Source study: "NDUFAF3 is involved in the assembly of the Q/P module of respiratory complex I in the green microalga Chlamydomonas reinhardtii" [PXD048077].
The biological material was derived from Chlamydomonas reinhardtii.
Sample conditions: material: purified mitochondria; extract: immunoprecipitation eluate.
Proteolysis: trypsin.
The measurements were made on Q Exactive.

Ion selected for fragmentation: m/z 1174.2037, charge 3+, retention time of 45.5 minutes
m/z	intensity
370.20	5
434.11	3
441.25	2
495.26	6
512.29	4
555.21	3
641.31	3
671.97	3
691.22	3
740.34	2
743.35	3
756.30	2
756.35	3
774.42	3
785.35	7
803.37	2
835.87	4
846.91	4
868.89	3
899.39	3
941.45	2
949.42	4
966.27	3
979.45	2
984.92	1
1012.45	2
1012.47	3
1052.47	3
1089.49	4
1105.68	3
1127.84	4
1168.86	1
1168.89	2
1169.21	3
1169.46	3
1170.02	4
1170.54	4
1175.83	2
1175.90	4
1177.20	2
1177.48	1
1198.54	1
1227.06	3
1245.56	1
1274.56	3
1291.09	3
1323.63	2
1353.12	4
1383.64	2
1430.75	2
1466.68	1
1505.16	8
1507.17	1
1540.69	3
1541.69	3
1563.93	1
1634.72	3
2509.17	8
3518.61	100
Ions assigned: y10+ 1177.48, y18++ 984.92, y21++ 1170.02, y23+ 2509.17, y28++ 1505.16, y29++ 1540.69, b4+ 370.20, b5+ 441.25, b6+ 512.29, b7+ 641.31, b8+ 756.35, b10+ 941.45, b11+ 1012.47, b6-NH3+ 495.26, b12-NH3+ 1052.47
Best hit: AALNAAEDGQAGIQELGGNATMLFYHSEEGNEGR
ID confidence: fairly high, 90%
Alternative assignments: none in contention
Molecular formula: C147H226N44O55S
Mass error: -1.9 ppm
Intensity explained: 20%
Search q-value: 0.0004
Protein match: 1,4-dihydroxy-2-naphthoyl-CoA synthase (CHLRE_02g114250v5, A0A2K3E365)
Residues: 307-340
Organism: Chlamydomonas reinhardtii
Precursor neutral mass: 3519.589 Da